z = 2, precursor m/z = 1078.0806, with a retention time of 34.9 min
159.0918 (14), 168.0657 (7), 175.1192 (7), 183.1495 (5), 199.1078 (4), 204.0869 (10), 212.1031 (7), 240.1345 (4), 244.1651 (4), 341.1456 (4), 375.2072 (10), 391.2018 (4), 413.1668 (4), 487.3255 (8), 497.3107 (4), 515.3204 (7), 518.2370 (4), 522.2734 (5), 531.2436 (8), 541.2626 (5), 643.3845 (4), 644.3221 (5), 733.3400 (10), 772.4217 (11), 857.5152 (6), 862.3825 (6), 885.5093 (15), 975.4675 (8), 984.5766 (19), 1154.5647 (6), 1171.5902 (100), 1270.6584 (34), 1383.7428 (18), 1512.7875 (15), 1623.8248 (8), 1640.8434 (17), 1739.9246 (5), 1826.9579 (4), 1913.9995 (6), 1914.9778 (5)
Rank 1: KISSVQEIVPVLEMANQNR
Assignment confidence: 99%
Mods: none
Molecular formula: C92H159N27O30S
Precursor mass error: -0.0 ppm
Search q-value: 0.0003
Observed mass: 2154.147 Da
Order taken from the database: K1-I2, P10-V11, M14-N18
Explained peaks: [(175.1192, "y(1)"), (487.3255, "a(5)"), (497.3107, "b(5)-H2O"), (515.3204, "b(5)"), (643.3845, "b(6)"), (733.3400, "y(6)"), (772.4217, "b(7)"), (857.5152, "a(8)"), (862.3825, "y(7)"), (885.5093, "b(8)"), (975.4675, "y(8)"), (984.5766, "b(9)"), (1154.5647, "y(10)-NH3"), (1171.5902, "y(10)"), (1270.6584, "y(11)"), (1383.7428, "y(12)"), (1512.7875, "y(13)"), (1623.8248, "y(14)-NH3"), (1640.8434, "y(14)"), (1739.9246, "y(15)"), (1826.9579, "y(16)"), (1913.9995, "y(17)")]

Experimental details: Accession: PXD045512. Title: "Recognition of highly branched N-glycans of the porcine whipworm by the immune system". Organism of origin: Trichuris suis. Proteolysis was carried out with trypsin. For these measurements the instrument was Q Exactive.